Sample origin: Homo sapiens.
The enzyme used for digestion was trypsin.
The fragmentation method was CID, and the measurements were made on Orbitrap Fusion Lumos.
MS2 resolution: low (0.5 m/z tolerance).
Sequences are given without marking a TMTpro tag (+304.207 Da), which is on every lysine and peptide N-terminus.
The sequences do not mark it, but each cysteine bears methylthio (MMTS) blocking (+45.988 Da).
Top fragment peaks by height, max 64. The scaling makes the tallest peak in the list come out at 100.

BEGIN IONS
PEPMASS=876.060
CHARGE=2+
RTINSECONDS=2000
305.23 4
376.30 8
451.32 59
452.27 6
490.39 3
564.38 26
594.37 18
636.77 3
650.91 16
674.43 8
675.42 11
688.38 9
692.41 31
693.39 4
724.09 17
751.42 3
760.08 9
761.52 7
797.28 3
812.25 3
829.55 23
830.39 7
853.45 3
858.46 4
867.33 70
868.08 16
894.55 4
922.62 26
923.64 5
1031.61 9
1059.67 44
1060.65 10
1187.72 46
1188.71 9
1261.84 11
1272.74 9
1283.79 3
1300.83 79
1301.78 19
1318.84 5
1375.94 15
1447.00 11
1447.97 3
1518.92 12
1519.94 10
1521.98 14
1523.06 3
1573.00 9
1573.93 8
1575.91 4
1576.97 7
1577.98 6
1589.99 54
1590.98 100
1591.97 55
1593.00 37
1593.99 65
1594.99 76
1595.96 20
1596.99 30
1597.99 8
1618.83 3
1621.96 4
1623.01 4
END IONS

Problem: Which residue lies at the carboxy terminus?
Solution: That is lysine (K).

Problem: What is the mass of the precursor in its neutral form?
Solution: Neutral mass: 1750.105 Da; formula: (m/z − 1.00728) × 2.

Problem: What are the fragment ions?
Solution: 451.32 -> y1, 564.38 -> y2, 692.41 -> y3, 829.55 -> y4, 1261.84 -> y5, 1375.94 -> y6, 688.38 -> y6++, 376.30 -> b1, 490.39 -> b2, 922.62 -> b3, 1059.67 -> b4, 1187.72 -> b5, 594.37 -> b5++, 1300.83 -> b6, 650.91 -> b6++, 674.43 -> y3-H2O, 675.42 -> y3-NH3, 1283.79 -> b6-NH3, 894.55 -> a3, 867.33 -> prec-H2O++, 452.27 -> y1 isotope, 693.39 -> y3 isotope, 830.39 -> y4 isotope, 923.64 -> b3 isotope, 1060.65 -> b4 isotope, 1188.71 -> b5 isotope, 1301.78 -> b6 isotope

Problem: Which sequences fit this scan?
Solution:
1. ANKHQIK	99%

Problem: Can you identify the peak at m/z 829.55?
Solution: Ion: y4. m/z: 829.55. Corresponds to the last 4 residues (HQIK), charge 1+.

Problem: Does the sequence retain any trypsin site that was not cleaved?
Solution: Yes, 1; the enzyme did not cut after K3.